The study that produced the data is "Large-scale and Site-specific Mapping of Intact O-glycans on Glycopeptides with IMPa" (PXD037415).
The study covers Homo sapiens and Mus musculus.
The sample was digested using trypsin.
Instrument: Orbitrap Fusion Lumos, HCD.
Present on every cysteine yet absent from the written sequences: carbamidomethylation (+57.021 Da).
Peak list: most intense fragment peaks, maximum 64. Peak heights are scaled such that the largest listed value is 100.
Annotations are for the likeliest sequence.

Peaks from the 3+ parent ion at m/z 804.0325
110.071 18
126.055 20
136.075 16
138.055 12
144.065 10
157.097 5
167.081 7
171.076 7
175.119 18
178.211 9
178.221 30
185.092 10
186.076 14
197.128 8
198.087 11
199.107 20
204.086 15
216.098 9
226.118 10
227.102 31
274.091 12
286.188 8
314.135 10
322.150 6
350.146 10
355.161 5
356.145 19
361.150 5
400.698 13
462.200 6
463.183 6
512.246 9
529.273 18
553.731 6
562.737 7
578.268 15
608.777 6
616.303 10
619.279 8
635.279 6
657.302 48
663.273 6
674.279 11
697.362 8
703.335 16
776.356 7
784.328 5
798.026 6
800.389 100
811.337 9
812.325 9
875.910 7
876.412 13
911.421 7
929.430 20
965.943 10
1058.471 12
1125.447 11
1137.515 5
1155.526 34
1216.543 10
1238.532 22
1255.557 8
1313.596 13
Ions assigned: imm. H 110.071, imm. Y 136.075, int. PS-CO 157.097, int. PS-H2O 167.081, y1 175.119, int. PS 185.092, b2-H2O 198.087, int. TP 199.107, b2 216.098, int. PQ 226.118, int. PE 227.102, int. TPD 314.135, int. HPS 322.150, int. PDH 350.146, int. PQE 355.161, int. PEE 356.145, b3-H2O 361.150, y7^2+ 400.698, b4-H2O 462.200, b4-NH3 463.183, y4-NH3 512.246, y4 529.273, b10-H2O^2+ 562.737, y10^2+ 578.268, y5 616.303, b11-H2O^2+ 619.279, int. PDHPSE 663.273, b6-H2O 674.279, y6 703.335, prec-H2O^3+ 798.026, y7 800.389, b7-H2O 811.337, b7-NH3 812.325, y8-H2O 911.421, y8 929.430, y17^2+ 965.943, y9 1058.471, b10-NH3 1125.447, y10-H2O 1137.515, y10 1155.526, b11-NH3 1238.532, b11 1255.557
Call: QSYTPDHPSELPEEPSSPQER [secure]
Molecular formula: C102H152N28O40
Precursor error: +1.5 ppm
Bond coverage: 10 of 20
Source protein: Microtubule-associated protein 2 (Map2, P20357)
Location: 639-659
Precursor neutral mass: 2409.076 Da
Termini: one end was not made by the enzyme